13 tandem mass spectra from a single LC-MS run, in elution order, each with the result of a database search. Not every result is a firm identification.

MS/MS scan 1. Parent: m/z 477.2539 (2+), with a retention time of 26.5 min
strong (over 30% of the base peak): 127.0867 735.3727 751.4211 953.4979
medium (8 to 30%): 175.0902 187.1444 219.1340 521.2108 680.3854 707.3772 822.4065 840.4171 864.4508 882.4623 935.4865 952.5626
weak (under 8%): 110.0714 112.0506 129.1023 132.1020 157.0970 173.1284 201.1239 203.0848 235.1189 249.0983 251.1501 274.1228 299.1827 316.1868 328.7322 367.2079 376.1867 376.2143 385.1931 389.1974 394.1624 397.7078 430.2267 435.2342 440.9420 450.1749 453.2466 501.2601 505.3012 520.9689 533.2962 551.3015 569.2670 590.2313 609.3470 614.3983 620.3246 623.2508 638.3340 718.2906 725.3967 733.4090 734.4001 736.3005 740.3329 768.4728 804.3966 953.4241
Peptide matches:
1) AMAARPHSI, 99%
Calculated monoisotopic mass: 952.4913 Da
Observed mass: 952.493 Da
Residues whose order the peaks leave open: P6-H7
Fragment matches:
y1	132.1020
y2	219.1340
y4	453.2466
y5	609.3470
y6	680.3854
y7	751.4211
y7++	376.2143
y8	882.4623
b2	203.0848
b3	274.1228
b5	501.2601
b7	735.3727
b8	822.4065
y2-H2O	201.1239
y4-H2O	435.2342
y7-H2O	733.4090
y7-NH3	734.4001
y7-H2O++	367.2079
y8-H2O	864.4508
b8-H2O	804.3966
a2	175.0902
a7	707.3772
p	953.4979
int(PH)	235.1189
int(AAR)	299.1827
int(MAAR)	430.2267
immonium H	110.0714

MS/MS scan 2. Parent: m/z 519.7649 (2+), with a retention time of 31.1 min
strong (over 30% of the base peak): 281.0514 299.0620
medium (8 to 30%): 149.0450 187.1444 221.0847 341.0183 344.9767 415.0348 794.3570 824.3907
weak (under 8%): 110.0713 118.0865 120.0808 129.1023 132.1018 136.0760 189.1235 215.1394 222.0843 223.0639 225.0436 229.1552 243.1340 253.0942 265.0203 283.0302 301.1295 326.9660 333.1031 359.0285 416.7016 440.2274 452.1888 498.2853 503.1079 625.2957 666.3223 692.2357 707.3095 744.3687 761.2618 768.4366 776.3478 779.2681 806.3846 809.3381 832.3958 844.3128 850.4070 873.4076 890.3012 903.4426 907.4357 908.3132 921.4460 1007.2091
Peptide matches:
1) TLAQHDPSAV, 90%
Calculated monoisotopic mass: 1037.5142 Da
Observed mass: 1037.515 Da
Residues whose order the peaks leave open: T1-L2, A3-Q4, H5-D6, P7-S8
Fragment matches:
y1	118.0865
y2	189.1235
y6	625.2957
y8	824.3907
b2	215.1394
b6	666.3223
b8	850.4070
b9	921.4460
y8-H2O	806.3846
b8-H2O	832.3958
b8-H2O++	416.7016
a2	187.1444
immonium H	110.0713

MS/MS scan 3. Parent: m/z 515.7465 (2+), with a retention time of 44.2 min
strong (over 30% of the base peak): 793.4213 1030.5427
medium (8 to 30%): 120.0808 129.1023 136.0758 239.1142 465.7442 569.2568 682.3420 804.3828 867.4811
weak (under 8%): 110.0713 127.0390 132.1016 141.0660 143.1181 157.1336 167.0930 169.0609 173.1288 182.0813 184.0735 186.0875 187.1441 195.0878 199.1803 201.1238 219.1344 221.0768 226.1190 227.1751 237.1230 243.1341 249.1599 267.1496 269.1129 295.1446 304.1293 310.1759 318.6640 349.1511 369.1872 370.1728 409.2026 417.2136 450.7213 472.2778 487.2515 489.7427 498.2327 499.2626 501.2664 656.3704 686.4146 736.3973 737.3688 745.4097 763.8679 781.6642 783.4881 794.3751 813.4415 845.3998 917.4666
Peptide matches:
1) ANYIGSDKY, 90%
Calculated monoisotopic mass: 1029.4767 Da
Observed mass: 1029.478 Da
Residues whose order the peaks leave open: A1-N2, G5-D7
Fragment matches:
y1	182.0813
y2	310.1759
y5	569.2568
y6	682.3420
y7	845.3998
b2	186.0875
b3	349.1511
b2-NH3	169.0609
immonium Y	136.0758

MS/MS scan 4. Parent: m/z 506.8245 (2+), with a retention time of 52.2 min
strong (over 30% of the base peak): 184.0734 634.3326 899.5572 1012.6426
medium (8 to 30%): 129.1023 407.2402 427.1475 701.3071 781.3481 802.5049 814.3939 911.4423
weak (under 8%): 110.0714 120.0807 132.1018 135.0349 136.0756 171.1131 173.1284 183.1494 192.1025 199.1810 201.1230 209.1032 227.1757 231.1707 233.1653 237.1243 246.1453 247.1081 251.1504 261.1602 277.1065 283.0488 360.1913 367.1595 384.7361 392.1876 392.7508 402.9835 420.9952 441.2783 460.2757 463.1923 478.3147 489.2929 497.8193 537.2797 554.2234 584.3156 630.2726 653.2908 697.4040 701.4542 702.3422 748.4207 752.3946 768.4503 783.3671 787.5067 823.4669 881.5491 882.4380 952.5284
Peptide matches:
1) LPTIQKSLL, 55%
Observed mass: 1011.634 Da
Fragment matches:
y1	132.1018
y6	701.4542
y7	802.5049
y8	899.5572
b7	768.4503
b7++	384.7361
b8	881.5491
b8++	441.2783
y2-H2O	227.1757
y7-H2O++	392.7508
a2	183.1494
p-H2O++	497.8193
p	1012.6426

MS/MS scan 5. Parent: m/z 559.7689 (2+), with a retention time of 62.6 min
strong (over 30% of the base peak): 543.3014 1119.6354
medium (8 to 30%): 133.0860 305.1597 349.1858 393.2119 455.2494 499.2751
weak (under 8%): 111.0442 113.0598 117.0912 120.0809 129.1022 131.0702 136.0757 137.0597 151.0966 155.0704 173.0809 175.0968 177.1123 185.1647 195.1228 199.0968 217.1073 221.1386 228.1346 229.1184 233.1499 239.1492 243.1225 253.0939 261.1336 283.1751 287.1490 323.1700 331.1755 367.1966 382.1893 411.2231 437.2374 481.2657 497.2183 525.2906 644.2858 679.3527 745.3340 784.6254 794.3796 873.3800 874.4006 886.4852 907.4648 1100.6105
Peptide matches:
1) MLHDFTQQV, 90%
Calculated monoisotopic mass: 1117.5226 Da
Observed mass: 1117.523 Da
Residues whose order the peaks leave open: M1-L2, Q8-V9
Fragment matches:
y7	874.4006
b3	382.1893
b4	497.2183
b5	644.2858
b6	745.3340
b7	873.3800
y2-H2O	228.1346
y2-NH3	229.1184
immonium F	120.0809

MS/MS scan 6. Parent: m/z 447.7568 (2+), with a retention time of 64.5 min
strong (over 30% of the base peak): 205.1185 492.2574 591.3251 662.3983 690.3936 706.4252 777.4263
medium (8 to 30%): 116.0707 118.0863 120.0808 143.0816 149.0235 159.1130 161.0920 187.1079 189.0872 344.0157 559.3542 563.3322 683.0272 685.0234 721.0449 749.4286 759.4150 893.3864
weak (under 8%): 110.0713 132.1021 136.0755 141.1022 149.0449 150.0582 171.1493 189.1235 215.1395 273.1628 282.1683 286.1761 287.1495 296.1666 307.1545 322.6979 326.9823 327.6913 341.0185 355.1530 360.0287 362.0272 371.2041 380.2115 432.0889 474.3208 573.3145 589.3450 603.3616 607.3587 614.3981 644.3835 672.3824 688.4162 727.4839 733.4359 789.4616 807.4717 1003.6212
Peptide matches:
1) STFRVVSV, 98%
Calculated monoisotopic mass: 893.4971 Da
Observed mass: 893.499 Da
Residues whose order the peaks leave open: none
Fragment matches:
y1	118.0863
y2	205.1185
y5	559.3542
y6	706.4252
y7	807.4717
b2	189.0872
b4	492.2574
b5	591.3251
b5++	296.1666
b6	690.3936
b7	777.4263
y2-H2O	187.1079
y3-H2O	286.1761
y6-H2O	688.4162
y7-H2O	789.4616
b5-H2O	573.3145
b6-H2O	672.3824
b7-H2O	759.4150
b7-H2O++	380.2115
a2	161.0920
a5	563.3322
a6	662.3983
a7	749.4286
immonium F	120.0808

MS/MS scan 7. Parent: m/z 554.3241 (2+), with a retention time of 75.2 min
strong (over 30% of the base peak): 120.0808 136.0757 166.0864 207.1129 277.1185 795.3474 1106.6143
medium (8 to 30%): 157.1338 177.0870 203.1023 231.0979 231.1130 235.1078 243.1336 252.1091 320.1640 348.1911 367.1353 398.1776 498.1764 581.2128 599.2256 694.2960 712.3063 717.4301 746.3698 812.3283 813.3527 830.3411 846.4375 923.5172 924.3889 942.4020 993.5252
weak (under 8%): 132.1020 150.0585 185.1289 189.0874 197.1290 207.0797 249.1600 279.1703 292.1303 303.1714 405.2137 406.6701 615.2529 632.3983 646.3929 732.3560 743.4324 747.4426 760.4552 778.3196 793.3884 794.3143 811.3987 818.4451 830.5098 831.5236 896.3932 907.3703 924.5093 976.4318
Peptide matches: unknown
Observed mass: 1106.634 Da
A peptide near this m/z would explain some peaks: NHDMTLTEF/2 at m/z 554.24, with y1 166.0864, b2 252.1091, b3 367.1353, b4 498.1764, b5 599.2256, b6 712.3063, b7 813.3527, b8 942.4020

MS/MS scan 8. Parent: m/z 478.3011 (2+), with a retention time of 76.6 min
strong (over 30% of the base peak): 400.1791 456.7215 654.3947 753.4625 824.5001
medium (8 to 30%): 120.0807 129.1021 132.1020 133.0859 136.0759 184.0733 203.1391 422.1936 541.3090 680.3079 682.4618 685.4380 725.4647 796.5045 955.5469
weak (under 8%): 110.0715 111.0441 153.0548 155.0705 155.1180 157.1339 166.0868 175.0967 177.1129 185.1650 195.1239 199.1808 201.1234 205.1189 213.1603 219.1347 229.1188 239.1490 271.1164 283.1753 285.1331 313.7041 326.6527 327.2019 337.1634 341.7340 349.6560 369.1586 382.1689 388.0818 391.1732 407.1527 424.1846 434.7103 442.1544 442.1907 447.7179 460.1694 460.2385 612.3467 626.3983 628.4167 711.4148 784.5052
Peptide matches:
1) VLRGDIVAL, 90%
Calculated monoisotopic mass: 954.5862 Da
Observed mass: 954.588 Da
Residues whose order the peaks leave open: V1-L2, R3-D5
Fragment matches:
y1	132.1020
y2	203.1391
b2	213.1603
b5	541.3090
b6	654.3947
b7	753.4625
b8	824.5001
a2	185.1650
a6	626.3983
a7	725.4647
a8	796.5045

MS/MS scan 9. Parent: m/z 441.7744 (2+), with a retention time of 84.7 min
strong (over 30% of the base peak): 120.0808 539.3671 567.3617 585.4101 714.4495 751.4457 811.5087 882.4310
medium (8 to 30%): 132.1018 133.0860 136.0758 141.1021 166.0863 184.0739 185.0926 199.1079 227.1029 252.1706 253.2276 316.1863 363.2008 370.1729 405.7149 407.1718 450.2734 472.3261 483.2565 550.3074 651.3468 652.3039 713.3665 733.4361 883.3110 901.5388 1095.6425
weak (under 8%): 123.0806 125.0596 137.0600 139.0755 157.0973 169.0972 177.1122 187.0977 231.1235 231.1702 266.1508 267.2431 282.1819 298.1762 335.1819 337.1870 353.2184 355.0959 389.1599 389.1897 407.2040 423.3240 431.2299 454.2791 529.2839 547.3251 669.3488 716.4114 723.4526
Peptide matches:
1) APELLRAL, 75%
2) APELARLL, 15%
More than one peptide fits the precursor and some of the fragments.
Observed mass: 881.534 Da
Fragment matches (best match):
y1	132.1018
y4	472.3261
y5	585.4101
y6	714.4495
y7	811.5087
b2	169.0972
b7	751.4457
b7-H2O	733.4361
a2	141.1021
a7	723.4526
Probably mixed in: APALPPPAF/2 at m/z 440.75, with y1 166.0863, b4 353.2184, y4 431.2299, b5 450.2734, b6 547.3251

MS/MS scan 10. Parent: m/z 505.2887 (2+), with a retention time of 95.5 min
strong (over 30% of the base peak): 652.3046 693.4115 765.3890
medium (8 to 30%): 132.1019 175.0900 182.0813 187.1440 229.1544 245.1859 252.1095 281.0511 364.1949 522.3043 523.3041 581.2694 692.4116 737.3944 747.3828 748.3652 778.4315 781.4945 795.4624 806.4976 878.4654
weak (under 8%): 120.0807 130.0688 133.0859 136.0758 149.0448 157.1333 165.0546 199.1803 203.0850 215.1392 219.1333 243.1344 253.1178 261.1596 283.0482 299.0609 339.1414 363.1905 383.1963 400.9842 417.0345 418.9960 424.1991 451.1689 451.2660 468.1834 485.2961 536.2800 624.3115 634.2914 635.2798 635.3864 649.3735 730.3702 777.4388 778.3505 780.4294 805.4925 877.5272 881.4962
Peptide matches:
1) NHSELAILL, 99%
Calculated monoisotopic mass: 1008.5604 Da
Observed mass: 1008.563 Da
Residues whose order the peaks leave open: N1-H2
Fragment matches:
y1	132.1019
y2	245.1859
b2	252.1095
b3	339.1414
b4	468.1834
b5	581.2694
b6	652.3046
b7	765.3890
b7++	383.1963
b8	878.4654
b6-H2O	634.2914
b6-NH3	635.2798
b7-H2O	747.3828
b7-NH3	748.3652
a6	624.3115
a7	737.3944
int(EL-CO)	215.1392
int(EL)	243.1344
Probably mixed in: MALGLALRY/2 at m/z 504.29, with y1 182.0813, b2 203.0850, y3 451.2660, y4 522.3043, y5 635.3864, y6 692.4116, y7 805.4925

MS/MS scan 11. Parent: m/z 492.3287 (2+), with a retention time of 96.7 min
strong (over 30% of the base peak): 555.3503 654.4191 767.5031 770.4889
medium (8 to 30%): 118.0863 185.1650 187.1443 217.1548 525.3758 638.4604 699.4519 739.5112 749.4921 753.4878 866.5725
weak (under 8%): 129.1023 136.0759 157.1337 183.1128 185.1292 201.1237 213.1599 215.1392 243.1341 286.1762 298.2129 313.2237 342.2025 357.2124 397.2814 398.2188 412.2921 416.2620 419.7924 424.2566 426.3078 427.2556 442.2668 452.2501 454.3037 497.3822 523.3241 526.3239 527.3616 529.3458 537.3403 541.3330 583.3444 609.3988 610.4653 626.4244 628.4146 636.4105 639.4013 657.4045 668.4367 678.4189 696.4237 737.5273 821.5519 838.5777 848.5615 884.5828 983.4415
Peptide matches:
1) VIKALLEVV, 70%
2) VAKILELVV, 20%
3) VAIKELIVV, 10%
More than one peptide fits the precursor and some of the fragments.
Observed mass: 982.643 Da
Fragment matches (best match):
y1	118.0863
y2	217.1548
y8	884.5828
b2	213.1599
b4	412.2921
b5	525.3758
b6	638.4604
b7	767.5031
b8	866.5725
y7-H2O	753.4878
b7-H2O	749.4921
b8-H2O	848.5615
a2	185.1650
a5	497.3822
a6	610.4653
a7	739.5112
a8	838.5777
int(AL-CO)	157.1337
int(AL)	185.1292
int(LE)	243.1341
int(ALL)	298.2129
int(IKA)	313.2237
int(LEV)	342.2025
int(IKAL)	426.3078
int(ALLE)	427.2556
Probably mixed in: TLAAVLQRI/2 at m/z 492.81, with b2 215.1392, b3 286.1762, b4 357.2124, y3 416.2620, y4 529.3458, y5 628.4146, y6 699.4519, y7 770.4889

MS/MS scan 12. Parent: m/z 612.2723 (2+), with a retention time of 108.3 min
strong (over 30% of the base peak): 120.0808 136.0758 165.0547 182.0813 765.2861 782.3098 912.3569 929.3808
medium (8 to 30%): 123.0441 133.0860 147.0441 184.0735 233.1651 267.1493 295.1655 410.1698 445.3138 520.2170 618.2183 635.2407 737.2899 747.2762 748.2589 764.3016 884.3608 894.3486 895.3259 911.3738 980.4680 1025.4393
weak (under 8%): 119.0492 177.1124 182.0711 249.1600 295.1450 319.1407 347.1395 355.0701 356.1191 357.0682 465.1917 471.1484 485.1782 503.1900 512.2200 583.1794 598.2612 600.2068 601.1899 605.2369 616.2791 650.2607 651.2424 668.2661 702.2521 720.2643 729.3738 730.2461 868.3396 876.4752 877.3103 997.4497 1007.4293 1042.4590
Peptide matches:
1) FFDSNGNFLY, 99%
Calculated monoisotopic mass: 1222.5295 Da
Observed mass: 1222.530 Da
Residues whose order the peaks leave open: S4-G6
Fragment matches:
y1	182.0813
y2	295.1655
b2	295.1450
b3	410.1698
b6	668.2661
b7	782.3098
b8	929.3808
b9	1042.4590
b6-H2O	650.2607
b6-NH3	651.2424
b7-H2O	764.3016
b7-NH3	765.2861
b8-H2O	911.3738
b8-NH3	912.3569
b9-NH3	1025.4393
a2	267.1493
int(GNF)	319.1407
immonium F	120.0808
immonium Y	136.0758

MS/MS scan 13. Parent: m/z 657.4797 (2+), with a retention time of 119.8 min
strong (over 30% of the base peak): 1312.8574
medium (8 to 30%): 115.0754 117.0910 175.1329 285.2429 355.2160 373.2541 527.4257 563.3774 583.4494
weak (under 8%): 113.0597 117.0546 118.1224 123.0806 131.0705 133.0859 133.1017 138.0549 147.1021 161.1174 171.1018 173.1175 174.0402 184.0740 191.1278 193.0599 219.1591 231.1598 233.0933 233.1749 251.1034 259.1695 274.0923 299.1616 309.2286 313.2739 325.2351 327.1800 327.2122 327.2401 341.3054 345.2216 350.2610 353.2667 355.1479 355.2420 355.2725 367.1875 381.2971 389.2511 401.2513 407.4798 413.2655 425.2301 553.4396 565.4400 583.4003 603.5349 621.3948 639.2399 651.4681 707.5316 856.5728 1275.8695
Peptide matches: unknown
Observed mass: 1312.945 Da

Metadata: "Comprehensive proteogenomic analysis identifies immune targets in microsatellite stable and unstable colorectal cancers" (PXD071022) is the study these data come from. Origin (species): Homo sapiens. Sample details: material: primary tumor tissue (colon); clinical group: colorectal adenocarcinoma; extract: HLA class I peptides (W6/32 immunoprecipitation). Take into account that no protease digestion was applied to these peptides. Acquisition was done on Orbitrap Ascend.